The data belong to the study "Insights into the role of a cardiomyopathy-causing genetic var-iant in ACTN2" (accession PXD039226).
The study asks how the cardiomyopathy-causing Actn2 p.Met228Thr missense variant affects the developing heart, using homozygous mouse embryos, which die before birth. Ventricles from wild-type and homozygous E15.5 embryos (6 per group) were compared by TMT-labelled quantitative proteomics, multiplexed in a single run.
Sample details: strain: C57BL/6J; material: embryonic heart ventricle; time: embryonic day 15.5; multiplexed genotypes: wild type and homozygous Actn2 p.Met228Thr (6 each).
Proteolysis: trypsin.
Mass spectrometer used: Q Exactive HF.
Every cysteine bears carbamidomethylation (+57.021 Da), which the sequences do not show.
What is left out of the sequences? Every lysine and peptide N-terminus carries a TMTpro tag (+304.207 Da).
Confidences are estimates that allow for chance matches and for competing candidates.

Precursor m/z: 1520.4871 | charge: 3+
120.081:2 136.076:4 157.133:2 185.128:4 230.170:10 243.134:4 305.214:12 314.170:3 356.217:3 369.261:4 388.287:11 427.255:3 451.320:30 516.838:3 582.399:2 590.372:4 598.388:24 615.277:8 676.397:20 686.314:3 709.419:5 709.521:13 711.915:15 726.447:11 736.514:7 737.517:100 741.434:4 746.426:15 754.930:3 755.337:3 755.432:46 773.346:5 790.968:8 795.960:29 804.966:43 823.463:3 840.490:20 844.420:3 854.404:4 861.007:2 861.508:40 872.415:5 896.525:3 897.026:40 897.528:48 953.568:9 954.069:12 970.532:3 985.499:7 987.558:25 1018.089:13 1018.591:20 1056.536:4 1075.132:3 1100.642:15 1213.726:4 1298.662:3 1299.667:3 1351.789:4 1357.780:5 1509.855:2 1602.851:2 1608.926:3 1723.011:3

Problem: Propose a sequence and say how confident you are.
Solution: {"KPPTFGDASVIALELLNSGYEFDEGSIIFNQFK": "confident, 99%"}

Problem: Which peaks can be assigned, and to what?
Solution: 737.517 (b1+) | 897.528 (b12++ isotope) | 755.432 (b9++) | 804.966 (b10++) | 897.026 (b12++) | 861.508 (b11++) | 451.320 (y1+) | 795.960 (b10-H2O++) | 987.558 (y5+) | 598.388 (y2+) | 676.397 (b7++) | 1018.591 (b14++ isotope) | 840.490 (y4+) | 746.426 (b9-H2O++) | 1100.642 (y6+) | 711.915 (b8++) | 1018.089 (b14++) | 709.521 (a1+) | 305.214 (cleaved tag) | 954.069 (b13++ isotope) | 726.447 (y3+) | 953.568 (b13++) | 615.277 (int. PPTFGD) | 709.419 (y3-NH3+) | 1357.780 (y9+) | 185.128 (int. IA) | 136.076 (imm(Y)) | 243.134 (int. LE) | 590.372 (b5++) | 1213.726 (y7+) | 369.261 (b1++) | 1351.789 (b7+) | 427.255 (int. IALE) | 314.170 (int. ALE) | 1608.926 (b10+) | 823.463 (y4-NH3+) | 356.217 (int. LEL) | 970.532 (y5-NH3+) | 516.838 (b4++) | 157.133 (int. IA-CO) | 1509.855 (b9+) | 120.081 (imm(F))

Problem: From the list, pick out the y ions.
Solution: y1, y2, y3, y4, y5, y6, y7 and y9.

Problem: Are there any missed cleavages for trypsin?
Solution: No site was missed.